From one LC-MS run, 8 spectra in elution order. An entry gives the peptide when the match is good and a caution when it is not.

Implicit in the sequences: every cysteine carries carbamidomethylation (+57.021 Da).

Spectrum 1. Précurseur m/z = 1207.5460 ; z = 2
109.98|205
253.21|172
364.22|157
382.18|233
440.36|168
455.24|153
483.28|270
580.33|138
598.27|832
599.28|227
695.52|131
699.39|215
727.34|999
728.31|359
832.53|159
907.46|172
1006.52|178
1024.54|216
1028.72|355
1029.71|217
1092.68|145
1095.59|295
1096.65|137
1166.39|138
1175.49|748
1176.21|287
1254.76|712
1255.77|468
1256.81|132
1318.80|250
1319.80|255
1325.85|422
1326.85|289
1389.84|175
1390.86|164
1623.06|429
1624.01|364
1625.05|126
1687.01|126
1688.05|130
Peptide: SEEHDEPTVAPEPVHTAM(ox)HQR isolated at M+1 [fairly high]
Molecular formula: C100H153N31O37S
Calculated mass: 2412.0764 Da
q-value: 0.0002
Protein match: Inner membrane complex protein 20 (TGME49_271930, S8EYN9)
Observed mass: 2413.077 Da (M+1 peak)
Peak annotations:
109.98,imm. H
440.36,y3+
455.24,a4+
483.28,b4+
580.33,b5-H2O+
598.27,b5+
599.28,b5+ isotope
695.52,y12++
699.39,a6+
727.34,b6+
728.31,b6+ isotope
907.46,b8-H2O+
1006.52,b9-H2O+
1024.54,b9+
1092.68,y9+
1095.59,b10+
1096.65,b10+ isotope
1318.80,y11+
1319.80,y11+ isotope
1389.84,y12+
1390.86,y12+ isotope
1687.01,y15+
1688.05,y15+ isotope

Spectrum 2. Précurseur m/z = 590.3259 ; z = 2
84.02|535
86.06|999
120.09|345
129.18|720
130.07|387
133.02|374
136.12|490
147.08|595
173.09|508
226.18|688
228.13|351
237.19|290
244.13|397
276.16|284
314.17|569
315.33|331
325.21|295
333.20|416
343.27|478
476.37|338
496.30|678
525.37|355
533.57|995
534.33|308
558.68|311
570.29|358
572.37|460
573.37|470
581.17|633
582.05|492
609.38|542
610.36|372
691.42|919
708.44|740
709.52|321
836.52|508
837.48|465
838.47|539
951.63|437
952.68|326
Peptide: LNDKVLYGEK isolated at M+1 [high]
Molecular formula: C53H87N13O17
Calculated mass: 1177.6343 Da
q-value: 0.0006
Protein match: Heat shock protein HSP21 (HSP21, A0A125YS40)
Observed mass: 1178.637 Da (M+1 peak)
Peak annotations:
129.18,y1-H2O+
136.12,imm. Y
147.08,y1+
228.13,b2+
276.16,y2+
325.21,b3-H2O+
333.20,y3+
343.27,b3+
476.37,y8++
496.30,y4+
533.57,y9++
570.29,b5+
581.17,p-H2O++
609.38,y5+
708.44,y6+
709.52,y6+ isotope
836.52,y7+
951.63,y8+
952.68,y8+ isotope

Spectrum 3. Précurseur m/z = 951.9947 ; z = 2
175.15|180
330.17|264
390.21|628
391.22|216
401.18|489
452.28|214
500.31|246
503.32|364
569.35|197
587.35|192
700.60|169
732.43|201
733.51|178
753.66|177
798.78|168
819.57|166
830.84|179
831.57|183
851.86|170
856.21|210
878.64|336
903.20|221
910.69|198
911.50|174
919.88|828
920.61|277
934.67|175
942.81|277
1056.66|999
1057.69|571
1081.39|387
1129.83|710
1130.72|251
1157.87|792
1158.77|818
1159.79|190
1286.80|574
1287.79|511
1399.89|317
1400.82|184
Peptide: LEM(ox)LLETPQVRPCATK isolated at M+1 [high]
Molecular formula: C81H140N22O26S2
Calculated mass: 1900.9751 Da
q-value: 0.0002
Protein match: Uncharacterized protein (TGME49_229640, S8F075)
Observed mass: 1901.975 Da (M+1 peak)
Peak annotations:
390.21,b3+
391.22,b3+ isotope
503.32,b4+
700.60,y12++
732.43,y6+
830.84,y14++
831.57,y7+
878.64,b15++
942.81,p-H2O++
1056.66,y9+
1057.69,y9+ isotope
1157.87,y10+
1286.80,y11+
1287.79,y11+ isotope
1399.89,y12+
1400.82,y12+ isotope

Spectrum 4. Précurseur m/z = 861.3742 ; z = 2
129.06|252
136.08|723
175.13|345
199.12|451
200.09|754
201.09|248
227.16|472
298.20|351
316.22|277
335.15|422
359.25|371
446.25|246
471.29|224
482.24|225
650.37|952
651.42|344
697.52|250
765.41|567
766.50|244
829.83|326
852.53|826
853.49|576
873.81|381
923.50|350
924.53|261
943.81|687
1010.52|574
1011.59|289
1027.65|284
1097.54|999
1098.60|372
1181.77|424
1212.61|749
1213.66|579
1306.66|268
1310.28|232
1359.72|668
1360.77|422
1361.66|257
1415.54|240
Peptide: GAAYFDSSASN(deam)GFSPSR [high]
Molecular formula: C74H104N20O28
Calculated mass: 1720.7329 Da
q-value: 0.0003
Protein match: Uncharacterized protein (TGME49_276890, A0A125YIQ5)
Observed mass: 1720.734 Da
Peak annotations:
129.06,b2+
136.08,imm. Y
175.13,y1+
200.09,b3+
359.25,y3+
446.25,y4+
482.24,a5+
650.37,y6+
651.42,y6+ isotope
765.41,y7+
766.50,y7+ isotope
923.50,y9+
924.53,y9+ isotope
1010.52,y10+
1011.59,y10+ isotope
1097.54,y11+
1098.60,y11+ isotope
1212.61,y12+
1213.66,y12+ isotope
1359.72,y13+
1360.77,y13+ isotope

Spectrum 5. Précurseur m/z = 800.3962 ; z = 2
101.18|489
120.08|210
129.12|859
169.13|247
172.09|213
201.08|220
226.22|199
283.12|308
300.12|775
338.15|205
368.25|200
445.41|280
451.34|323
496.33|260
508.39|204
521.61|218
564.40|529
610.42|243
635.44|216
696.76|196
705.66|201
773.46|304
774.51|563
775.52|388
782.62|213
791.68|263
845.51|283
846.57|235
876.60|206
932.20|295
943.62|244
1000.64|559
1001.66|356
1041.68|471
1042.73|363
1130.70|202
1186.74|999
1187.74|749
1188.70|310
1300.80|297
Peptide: GNQLGEGGLYNFTTK isolated at M+1 [high]
Molecular formula: C70H107N19O24
Calculated mass: 1597.7736 Da
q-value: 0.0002
Protein match: Ycf24 family protein, putative (TGME49_300650, S8ETV8)
Observed mass: 1598.778 Da (M+1 peak)
Peak annotations:
120.08,imm. F
129.12,y1-H2O+
172.09,b2+
283.12,b3-NH3+
300.12,b3+
496.33,y4+
610.42,y5+
705.66,y13-H2O++
773.46,y6+
943.62,y8+
1000.64,y9+
1001.66,y9+ isotope
1186.74,y11+
1187.74,y11+ isotope

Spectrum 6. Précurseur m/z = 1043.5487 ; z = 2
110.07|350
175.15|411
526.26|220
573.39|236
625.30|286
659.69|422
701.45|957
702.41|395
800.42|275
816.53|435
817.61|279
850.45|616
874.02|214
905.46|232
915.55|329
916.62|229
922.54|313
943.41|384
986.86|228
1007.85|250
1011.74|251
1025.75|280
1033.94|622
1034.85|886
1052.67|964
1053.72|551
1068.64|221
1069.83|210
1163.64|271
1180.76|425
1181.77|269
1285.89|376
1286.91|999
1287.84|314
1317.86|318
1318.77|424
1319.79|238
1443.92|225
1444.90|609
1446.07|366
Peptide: LSSVSFFHQHVDGASVLVR isolated at M+1 [high]
Molecular formula: C94H145N27O27
Calculated mass: 2084.0803 Da
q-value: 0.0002
Observed mass: 2085.083 Da (M+1 peak)
Peak annotations:
110.07,imm. H
175.15,y1+
573.39,y5+
659.69,y12++
701.45,y7+
702.41,y7+ isotope
800.42,b15++
816.53,y8+
817.61,y8+ isotope
905.46,b8+
915.55,y9+
916.62,y9+ isotope
943.41,y17++
986.86,y18++
1033.94,p-H2O++
1052.67,y10+
1053.72,y10+ isotope
1163.64,y11-NH3+
1180.76,y11+
1181.77,y11+ isotope
1317.86,y12+

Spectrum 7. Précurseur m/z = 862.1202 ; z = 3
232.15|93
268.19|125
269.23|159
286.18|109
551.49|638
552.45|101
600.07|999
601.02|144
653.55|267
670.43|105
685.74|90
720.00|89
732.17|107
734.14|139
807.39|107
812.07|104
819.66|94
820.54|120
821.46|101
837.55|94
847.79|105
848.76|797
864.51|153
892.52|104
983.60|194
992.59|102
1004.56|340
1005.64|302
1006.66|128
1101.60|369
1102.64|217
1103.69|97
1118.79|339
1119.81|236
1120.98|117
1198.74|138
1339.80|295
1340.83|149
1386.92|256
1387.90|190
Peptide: VSSPVLTHALLPGNPPPSPYNVN(deam)GR [medium] or VSSPVLTHALLPGNPPPSPYN(deam)VNGR [very low]
Localization is not certain.
Observed mass: 2583.339 Da
Peak annotations for the first candidate:
232.15,y2+
551.49,y10++
600.07,y11++
685.74,y13++ or b14-NH3++
734.14,y14++
820.54,y7+
892.52,b9+
992.59,y19-H2O++
1004.56,y9+
1101.60,y10+
1102.64,y10+ isotope
1118.79,b11+
1198.74,y11+
1386.92,b14+
1387.90,b14+ isotope

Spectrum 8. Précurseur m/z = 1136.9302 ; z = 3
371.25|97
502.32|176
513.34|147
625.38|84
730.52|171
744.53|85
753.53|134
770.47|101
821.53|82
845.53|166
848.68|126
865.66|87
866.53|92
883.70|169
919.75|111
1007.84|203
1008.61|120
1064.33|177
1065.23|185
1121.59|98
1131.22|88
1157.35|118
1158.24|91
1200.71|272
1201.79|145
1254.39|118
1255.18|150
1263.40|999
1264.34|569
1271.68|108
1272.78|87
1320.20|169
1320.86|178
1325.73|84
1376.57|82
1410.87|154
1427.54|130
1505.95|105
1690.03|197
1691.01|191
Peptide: EKIANTLIPDADLPNLPSPHAPEEDLDLTLR isolated at M+1 [fairly high] or EKIANTLIPDADLPN(deam)LPSPHAPEEDLDLTLR [very low]
The 1 Da shift has two readings: isotope or deamidation.
Molecular formula: C150H243N39O51
Calculated mass: 3406.7620 Da
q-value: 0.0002
Protein match: Uncharacterized protein (TGME49_291880, S8EXB5)
Observed mass: 3407.769 Da (M+1 peak)
Peak annotations for the first candidate:
371.25,b3+
502.32,y4+
730.52,y6+
753.53,b7-NH3+ or y13++
770.47,b7+
845.53,y7+ or y15++
865.66,b8-H2O+
866.53,b8-NH3+
883.70,b8+
1007.84,y18++
1064.33,y19++
1121.59,y20++
1157.35,y21++
1200.71,y10+
1201.79,y10+ isotope
1254.39,y23-H2O++
1263.40,y23++
1271.68,y11+
1272.78,y11+ isotope
1376.57,y25++
1505.95,y13+
1690.03,y15+
1691.01,y15+ isotope

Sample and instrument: The sample was prepared from Toxoplasma gondii. Cryo-EM structures of the Toxoplasma gondii conoid complexes were determined and conoid proteins identified. Proteomics of isolated conoid preparations (gel-separated, pooled sections) supported protein identification; a single run is deposited. The peptides result from digestion with trypsin. The spectra were recorded on Orbitrap Eclipse. MS2 resolution: low (0.5 m/z tolerance).